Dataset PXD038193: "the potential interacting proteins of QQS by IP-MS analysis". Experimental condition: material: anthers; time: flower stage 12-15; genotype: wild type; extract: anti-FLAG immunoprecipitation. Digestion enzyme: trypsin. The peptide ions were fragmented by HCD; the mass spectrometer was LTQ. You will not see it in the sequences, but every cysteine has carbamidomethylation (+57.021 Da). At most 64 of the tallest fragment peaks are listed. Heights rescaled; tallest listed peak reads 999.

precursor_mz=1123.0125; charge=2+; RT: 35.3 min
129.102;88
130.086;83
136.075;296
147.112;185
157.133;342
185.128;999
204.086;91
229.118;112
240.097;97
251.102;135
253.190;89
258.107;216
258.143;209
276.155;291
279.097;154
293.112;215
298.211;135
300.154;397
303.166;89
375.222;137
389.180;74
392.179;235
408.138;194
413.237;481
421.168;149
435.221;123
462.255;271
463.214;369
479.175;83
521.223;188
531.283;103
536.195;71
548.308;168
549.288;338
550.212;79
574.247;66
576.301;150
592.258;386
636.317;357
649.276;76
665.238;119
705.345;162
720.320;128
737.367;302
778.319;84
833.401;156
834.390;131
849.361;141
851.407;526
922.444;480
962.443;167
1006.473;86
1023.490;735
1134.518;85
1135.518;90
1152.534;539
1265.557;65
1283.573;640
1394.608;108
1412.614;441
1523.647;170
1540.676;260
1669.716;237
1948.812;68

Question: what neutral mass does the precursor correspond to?
In daltons, 2244.010, from (m/z − 1.00728) × 2.

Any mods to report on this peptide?
The answer is no.

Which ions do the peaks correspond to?
129.10 -> y1-18 | 130.09 -> y1-17 | 136.08 -> immonium Y | 147.11 -> y1 | 157.13 -> a2 | 185.13 -> b2 | 229.12 -> internal LD | 240.10 -> internal EQ-18 | 251.10 -> internal DY-28 | 258.11 -> internal EQ | 258.14 -> y2-18 | 276.16 -> y2 | 279.10 -> internal DY | 293.11 -> internal YE | 298.21 -> b3 | 300.15 -> internal ALD | 375.22 -> y3 | 392.18 -> internal LDY | 408.14 -> internal DYE | 413.24 -> b4 | 421.17 -> internal YEQ | 462.26 -> y4 | 463.21 -> internal ALDY | 521.22 -> internal LDYE | 536.20 -> internal DYEQ | 548.31 -> a5 | 549.29 -> y5 | 550.21 -> internal YEQE | 576.30 -> b5 | 636.32 -> y6 | 705.35 -> b6 | 737.37 -> y7 | 833.40 -> b7 | 851.41 -> y8 | 922.44 -> y9 | 962.44 -> b8 | 1006.47 -> y10-17 | 1023.49 -> y10 | 1134.52 -> y11-18 | 1135.52 -> y11-18+i | 1152.53 -> y11 | 1265.56 -> y12-18 | 1283.57 -> y12 | 1394.61 -> b12 | 1412.61 -> y13 | 1523.65 -> y14-17 | 1540.68 -> y14 | 1669.72 -> y15

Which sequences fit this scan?
- IALDYEQEMETANTSSSVEK - 0.99